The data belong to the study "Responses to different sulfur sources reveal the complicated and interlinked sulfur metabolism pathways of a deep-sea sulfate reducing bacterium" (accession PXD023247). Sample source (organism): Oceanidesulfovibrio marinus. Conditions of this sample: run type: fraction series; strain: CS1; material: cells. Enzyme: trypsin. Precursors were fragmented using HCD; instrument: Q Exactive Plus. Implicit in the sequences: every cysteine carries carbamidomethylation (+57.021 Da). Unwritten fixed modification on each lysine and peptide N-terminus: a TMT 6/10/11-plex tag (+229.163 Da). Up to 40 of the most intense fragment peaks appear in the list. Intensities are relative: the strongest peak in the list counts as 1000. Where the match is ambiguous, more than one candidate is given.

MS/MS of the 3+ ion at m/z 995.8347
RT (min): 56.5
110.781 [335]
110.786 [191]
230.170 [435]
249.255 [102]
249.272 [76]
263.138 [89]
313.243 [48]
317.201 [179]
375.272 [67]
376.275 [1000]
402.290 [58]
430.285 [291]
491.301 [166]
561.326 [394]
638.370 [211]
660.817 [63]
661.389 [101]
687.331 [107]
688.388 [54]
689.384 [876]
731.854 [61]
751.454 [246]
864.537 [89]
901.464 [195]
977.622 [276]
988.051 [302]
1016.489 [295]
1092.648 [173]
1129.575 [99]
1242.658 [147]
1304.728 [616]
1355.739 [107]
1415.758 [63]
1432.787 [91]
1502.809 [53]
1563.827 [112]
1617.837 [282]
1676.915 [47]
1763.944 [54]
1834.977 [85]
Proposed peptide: NLGM[Oxidation]QSLDDTAAMILEECQKPF (60%); or something else (40%)
Measured neutral mass: 2984.482 Da
Assignments:
y2 263.138
tag ion 230.170